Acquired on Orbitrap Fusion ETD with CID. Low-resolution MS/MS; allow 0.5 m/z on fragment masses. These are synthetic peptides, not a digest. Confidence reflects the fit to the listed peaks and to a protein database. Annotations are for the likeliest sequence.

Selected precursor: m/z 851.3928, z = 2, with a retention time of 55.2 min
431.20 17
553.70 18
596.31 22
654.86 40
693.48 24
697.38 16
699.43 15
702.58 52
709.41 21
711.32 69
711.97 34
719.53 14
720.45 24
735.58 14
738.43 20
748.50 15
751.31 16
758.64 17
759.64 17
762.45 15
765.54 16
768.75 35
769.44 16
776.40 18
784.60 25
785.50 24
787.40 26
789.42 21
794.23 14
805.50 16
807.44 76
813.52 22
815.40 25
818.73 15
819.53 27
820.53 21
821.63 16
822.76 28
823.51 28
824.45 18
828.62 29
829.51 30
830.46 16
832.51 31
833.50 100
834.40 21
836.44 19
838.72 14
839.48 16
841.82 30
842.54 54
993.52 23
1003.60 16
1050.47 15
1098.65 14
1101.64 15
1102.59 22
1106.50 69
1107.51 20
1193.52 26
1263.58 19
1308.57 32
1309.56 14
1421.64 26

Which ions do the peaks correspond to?
596.31 -> y5 | 654.86 -> b11 2+ | 699.43 -> b6 | 709.41 -> y6 | 711.32 -> b12 2+ | 768.75 -> b13 2+ | 842.54 -> precursor-H2O 2+ | 993.52 -> b8 | 1003.60 -> y8 | 1106.50 -> b9 | 1107.51 -> b9 13C | 1193.52 -> b10 | 1263.58 -> y10 | 1308.57 -> b11 | 1309.56 -> b11 13C | 1421.64 -> b12

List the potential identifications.
HISTPYM[Oxidation]FLSDIDF
Confidence: confident